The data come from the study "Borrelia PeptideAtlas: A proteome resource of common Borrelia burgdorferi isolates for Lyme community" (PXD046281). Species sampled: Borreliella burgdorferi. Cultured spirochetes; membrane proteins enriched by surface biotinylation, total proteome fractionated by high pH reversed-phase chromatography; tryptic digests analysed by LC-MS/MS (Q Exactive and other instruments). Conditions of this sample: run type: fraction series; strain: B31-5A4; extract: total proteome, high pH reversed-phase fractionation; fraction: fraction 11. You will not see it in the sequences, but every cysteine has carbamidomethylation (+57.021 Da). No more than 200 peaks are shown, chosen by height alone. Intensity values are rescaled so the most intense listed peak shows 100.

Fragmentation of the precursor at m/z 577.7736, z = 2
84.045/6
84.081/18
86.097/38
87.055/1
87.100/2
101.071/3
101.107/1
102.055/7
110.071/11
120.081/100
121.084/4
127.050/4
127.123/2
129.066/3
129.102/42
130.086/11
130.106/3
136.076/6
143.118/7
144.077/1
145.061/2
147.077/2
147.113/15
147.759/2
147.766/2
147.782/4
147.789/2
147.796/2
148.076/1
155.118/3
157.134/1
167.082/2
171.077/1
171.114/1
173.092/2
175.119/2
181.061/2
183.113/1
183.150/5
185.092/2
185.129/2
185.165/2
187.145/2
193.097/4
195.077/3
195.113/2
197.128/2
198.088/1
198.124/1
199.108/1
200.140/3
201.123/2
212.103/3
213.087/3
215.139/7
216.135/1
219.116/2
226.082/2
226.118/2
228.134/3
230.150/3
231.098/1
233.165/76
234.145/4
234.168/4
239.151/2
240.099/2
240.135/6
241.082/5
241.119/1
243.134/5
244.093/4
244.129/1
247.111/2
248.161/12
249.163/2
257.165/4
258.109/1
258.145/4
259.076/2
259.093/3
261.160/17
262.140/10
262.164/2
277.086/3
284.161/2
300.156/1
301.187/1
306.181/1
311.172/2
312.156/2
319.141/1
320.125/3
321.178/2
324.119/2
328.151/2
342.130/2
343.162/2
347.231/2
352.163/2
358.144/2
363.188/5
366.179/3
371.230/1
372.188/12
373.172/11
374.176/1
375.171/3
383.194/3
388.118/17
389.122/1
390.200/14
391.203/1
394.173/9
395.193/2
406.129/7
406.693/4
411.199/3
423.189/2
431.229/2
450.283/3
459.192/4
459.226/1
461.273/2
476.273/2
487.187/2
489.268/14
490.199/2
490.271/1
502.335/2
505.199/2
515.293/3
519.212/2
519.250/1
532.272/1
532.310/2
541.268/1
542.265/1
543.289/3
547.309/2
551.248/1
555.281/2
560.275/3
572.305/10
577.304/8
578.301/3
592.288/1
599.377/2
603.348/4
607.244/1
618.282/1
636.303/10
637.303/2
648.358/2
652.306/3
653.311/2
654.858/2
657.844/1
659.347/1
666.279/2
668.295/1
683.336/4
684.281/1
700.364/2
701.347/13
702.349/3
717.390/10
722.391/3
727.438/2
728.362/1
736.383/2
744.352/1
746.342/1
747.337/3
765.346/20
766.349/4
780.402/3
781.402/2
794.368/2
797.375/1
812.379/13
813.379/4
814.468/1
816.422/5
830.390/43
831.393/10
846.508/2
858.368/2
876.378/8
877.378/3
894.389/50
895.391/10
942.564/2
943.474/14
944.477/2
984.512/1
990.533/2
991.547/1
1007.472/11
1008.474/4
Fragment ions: y1 +K (147.113); y2 +D (262.140); y4 +VQ (489.268); y5 +M(ox) (636.303); y7 +EE (894.389); y8 +L (1007.472); b2 +FL (261.160); b3 +E (390.200); b4 +E (519.250); b5 +M(ox) (666.279); b6 +V (765.346); y1-H2O (129.102); y1-NH3 (130.086); y2-H2O (244.129); y3-NH3 (373.172); y5-CH4SO (572.305); y6-CH4SO (701.347); y7-CH4SO (830.390); y8-CH4SO (943.474); b3-H2O (372.188); b6-H2O (747.337); b7-NH3 (876.378); a2 (233.165); int. VQ-CO (200.140); int. LE-CO (215.139); int. M(ox)V-CO (219.116); int. VQ (228.134); int. EE-CO (231.098); int. EE-H2O (241.082); int. LE (243.134); int. QD (244.093); int. M(ox)V (247.111); int. EM(ox)-H2O (259.076); int. EE (259.093); int. EM(ox) (277.086); int. VQD (343.162); int. M(ox)VQ (375.171); int. EEM(ox)-H2O (388.118); int. EEM(ox) (406.129); int. M(ox)VQD (490.199); int. EEM(ox)V (505.199); int. LEEM(ox) (519.212); imm E-H2O (84.045); imm K-NH3 (84.081); imm L/I (86.097); imm Q (101.071); imm K (101.107); imm E (102.055); imm F (120.081); imm L/I 13C (87.100); imm F 13C (121.084); y1-H2O 13C (130.106); a2 13C (234.168); b2 13C (262.164); y3-NH3 13C (374.176); int. EEM(ox)-H2O 13C (389.122); b3 13C (391.203); y4 13C (490.271); y5 13C (637.303); y6-CH4SO 13C (702.349); b6 13C (766.349); y7-CH4SO 13C (831.393); b7-NH3 13C (877.378); y7 13C (895.391); y8-CH4SO 13C (944.477); y8 13C (1008.474)
First choice: FLEEM(ox)VQDK, probability 99%
Modified residues: oxidation on M5 | Molecular formula: C50H79N11O18S | Calculated mass: 1153.5325 Da | Mass error: +0.1 ppm | Backbone bonds with an ion: 8 of 8 | Measured neutral mass: 1153.533 Da | Stretches of unproven order: none